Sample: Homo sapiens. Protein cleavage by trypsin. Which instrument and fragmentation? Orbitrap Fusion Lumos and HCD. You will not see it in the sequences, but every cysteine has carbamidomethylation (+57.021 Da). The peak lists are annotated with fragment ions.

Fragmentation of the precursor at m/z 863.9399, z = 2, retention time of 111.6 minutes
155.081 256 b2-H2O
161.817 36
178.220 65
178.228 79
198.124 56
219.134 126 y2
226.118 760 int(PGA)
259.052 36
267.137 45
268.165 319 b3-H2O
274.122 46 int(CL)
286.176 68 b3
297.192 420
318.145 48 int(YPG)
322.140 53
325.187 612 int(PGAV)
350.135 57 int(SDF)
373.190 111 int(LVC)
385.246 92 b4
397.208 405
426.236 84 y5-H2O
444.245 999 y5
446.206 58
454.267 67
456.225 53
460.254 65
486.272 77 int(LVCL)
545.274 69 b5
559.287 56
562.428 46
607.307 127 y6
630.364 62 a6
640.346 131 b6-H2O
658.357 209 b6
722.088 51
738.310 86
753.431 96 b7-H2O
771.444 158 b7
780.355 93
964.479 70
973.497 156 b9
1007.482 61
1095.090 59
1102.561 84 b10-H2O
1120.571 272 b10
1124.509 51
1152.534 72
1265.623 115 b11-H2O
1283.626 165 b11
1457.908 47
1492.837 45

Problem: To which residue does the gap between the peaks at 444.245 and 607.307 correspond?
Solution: The two peaks differ by 163.062; this matches tyrosine (Y), residue mass 163.063.

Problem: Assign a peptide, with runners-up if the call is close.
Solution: ATLVCLISDFYPGAVT
Estimated probability: 0.99

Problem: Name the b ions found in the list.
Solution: b3, b4, b5, b6, b7, b9, b10 and b11.

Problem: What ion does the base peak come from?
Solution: Peak at m/z 444.245, assigned y5: the last 5 residues (PGAVT), charge 1+.

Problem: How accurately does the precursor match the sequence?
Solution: From the calculated m/z, 863.9397, an error of +0.3 ppm follows.

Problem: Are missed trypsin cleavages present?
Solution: There are none.